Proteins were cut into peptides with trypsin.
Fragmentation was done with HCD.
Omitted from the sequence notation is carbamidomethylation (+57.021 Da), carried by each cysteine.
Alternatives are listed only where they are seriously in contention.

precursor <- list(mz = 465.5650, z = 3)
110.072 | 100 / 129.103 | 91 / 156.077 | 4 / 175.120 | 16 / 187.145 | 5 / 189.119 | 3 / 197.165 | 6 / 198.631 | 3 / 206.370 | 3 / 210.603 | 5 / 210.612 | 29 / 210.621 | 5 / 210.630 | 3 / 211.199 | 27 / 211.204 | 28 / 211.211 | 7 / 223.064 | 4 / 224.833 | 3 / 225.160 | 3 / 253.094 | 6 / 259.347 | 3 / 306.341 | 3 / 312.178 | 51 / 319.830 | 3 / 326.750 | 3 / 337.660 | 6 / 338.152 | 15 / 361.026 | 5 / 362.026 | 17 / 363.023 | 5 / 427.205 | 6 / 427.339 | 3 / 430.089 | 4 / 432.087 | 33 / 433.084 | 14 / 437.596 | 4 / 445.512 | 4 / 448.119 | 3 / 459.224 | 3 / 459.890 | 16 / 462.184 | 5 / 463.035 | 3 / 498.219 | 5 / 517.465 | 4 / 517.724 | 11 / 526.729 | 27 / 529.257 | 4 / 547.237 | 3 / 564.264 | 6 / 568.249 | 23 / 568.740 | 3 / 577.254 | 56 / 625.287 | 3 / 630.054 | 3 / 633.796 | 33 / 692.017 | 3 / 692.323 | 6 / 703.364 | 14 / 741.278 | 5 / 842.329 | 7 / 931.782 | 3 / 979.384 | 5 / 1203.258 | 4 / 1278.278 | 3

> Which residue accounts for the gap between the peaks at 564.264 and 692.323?
The distance between the peaks is 128.059, which fits the residue mass of glutamine (Q), 128.059.

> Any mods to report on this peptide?
None to report.

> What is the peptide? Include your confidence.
{"KLTGSTDQHDHR": "99%"}

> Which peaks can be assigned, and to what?
110.072 -> immonium H; 175.120 -> y1; 225.160 -> b2-NH3; 253.094 -> int HD; 312.178 -> y2; 337.660 -> y5-H2O++; 338.152 -> y5-NH3++; 427.205 -> y3; 459.890 -> precursor-NH3+++; 498.219 -> y8++; 517.724 -> y9-H2O++; 526.729 -> y9++; 547.237 -> y4-NH3; 564.264 -> y4; 568.249 -> y10-H2O++; 568.740 -> y10-NH3++; 577.254 -> y10++; 625.287 -> y11-NH3++; 633.796 -> y11++; 692.323 -> y5; 703.364 -> b7

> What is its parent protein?
Zinc finger protein 600 (ZNF600, Q6ZNG1), residues 65 to 76; the same sequence is also encoded elsewhere (other genes: 2).